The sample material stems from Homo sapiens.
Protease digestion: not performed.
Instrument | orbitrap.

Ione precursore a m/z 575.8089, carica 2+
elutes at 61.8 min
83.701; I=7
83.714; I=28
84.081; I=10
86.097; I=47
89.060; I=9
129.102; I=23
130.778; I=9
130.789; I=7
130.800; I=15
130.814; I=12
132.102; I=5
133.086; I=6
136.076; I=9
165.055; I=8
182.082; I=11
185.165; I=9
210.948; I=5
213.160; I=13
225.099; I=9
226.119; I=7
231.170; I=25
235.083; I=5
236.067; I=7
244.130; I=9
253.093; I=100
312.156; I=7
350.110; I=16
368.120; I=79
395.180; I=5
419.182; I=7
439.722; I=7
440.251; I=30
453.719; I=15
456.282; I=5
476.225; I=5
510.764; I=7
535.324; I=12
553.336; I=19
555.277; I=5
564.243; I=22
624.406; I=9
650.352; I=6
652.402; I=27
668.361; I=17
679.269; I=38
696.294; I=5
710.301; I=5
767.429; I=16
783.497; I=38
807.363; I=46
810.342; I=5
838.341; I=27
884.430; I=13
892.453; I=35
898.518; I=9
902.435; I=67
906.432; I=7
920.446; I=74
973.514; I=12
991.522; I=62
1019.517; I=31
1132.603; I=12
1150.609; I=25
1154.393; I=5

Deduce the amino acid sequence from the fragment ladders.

The precursor's neutral mass is 1149.603 Da, given m/z 575.8089 and charge 2+.

We read the y series from the C-terminus, starting from water plus a proton (19.018):
y1 132.102: +113.084 = L/I
y2 231.170: +99.068 = V
y(n) 783.497: +552.327 = residues not identified by this step
y(n) 898.518: +115.021 = D
Step from the final y ion to the whole peptide (MH+): 252.09 = a gap (could be D + H, in either order)

b series | from N-terminus | start H+ (1.007):
b2 253.093: +252.086 = a gap (could be D + H, in either order)
b3 368.120: +115.027 = D
b5 564.243: +196.123 = a gap (could be P + V, in either order)
b6 679.269: +115.026 = D
b7 807.363: +128.094 = K
b8 920.446: +113.083 = L/I
b9 1019.517: +99.071 = V
From the last b ion up to MH+ less water: 113.08 = L/I

Combined: <gap 252.086>D<gap 196.123>DKLVL. These steps give only the mass of each gap. Leu and Ile weigh the same, so both are written L.

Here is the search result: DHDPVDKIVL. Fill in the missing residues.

252.086: DH, 252.086 by calculation
196.123: PV, 196.121 by calculation
Total: 1149.603 Da calculated, 1149.603 Da from the precursor.

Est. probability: 99%
Fragment matches: {"84.081": "imm. K-NH3", "86.097": "imm. L/I", "132.102": "y(1)", "213.160": "y(2)-H2O", "225.099": "a(2)", "231.170": "y(2)", "235.083": "b(2)-H2O", "244.130": "int DK", "253.093": "b(2)", "312.156": "int DPV", "350.110": "b(3)-H2O", "368.120": "b(3)", "395.180": "b(7)-H2O^2", "440.251": "int PVDK", "456.282": "int VDKI", "553.336": "int PVDKI", "564.243": "b(5)", "652.402": "int PVDKIV", "679.269": "b(6)", "783.497": "y(7)", "807.363": "b(7)", "892.453": "a(8)", "898.518": "y(8)", "902.435": "b(8)-H2O", "920.446": "b(8)", "991.522": "a(9)", "1019.517": "b(9)", "1150.609": "prec"}